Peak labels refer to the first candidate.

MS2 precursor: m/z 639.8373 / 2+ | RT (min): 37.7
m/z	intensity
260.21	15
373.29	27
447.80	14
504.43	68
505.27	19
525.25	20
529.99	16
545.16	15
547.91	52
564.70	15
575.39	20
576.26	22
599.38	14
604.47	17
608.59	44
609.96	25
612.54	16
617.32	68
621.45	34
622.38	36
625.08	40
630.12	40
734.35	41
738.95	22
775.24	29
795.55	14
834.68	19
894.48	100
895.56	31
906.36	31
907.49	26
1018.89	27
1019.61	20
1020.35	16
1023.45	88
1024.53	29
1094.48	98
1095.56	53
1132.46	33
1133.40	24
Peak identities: y2 +LK (260.21), y3 +I (373.29), y4 +M (504.43), y6 +VM (734.35), y7 +C(cam) (894.48), y7 2+ (447.80), y8 +E (1023.45), y9 +A (1094.48), y9 2+ (547.91), b5 (545.16), b7 +VM (775.24), b8 +M (906.36), b10 +IL (1132.46), y4 isotope (505.27), y7 isotope (895.56), y8 isotope (1024.53), y9 isotope (1095.56), b10 isotope (1133.40)
Likeliest peptide: LAAEC(cam)VMMILK [high]
Molecular formula: C55H99N13O15S3 | Theoretical neutral mass: 1277.6546 Da | Share of listed intensity explained: 57% | Bond coverage: 8 of 10 | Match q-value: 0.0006 | Source protein: T-complex protein 1 subunit delta (Tb10.70.7050, Q38CD4) | Protein's organism: Trypanosoma brucei | Order taken from the database: L1-A2, V6-M7

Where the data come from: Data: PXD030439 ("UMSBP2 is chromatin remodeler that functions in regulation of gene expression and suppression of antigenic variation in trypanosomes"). The sample originates from Trypanosoma brucei. Enzyme used for proteolysis: trypsin. The instrument was LTQ Orbitrap, and the fragmentation method was CID. Expect fragment mass errors of up to 0.5 m/z.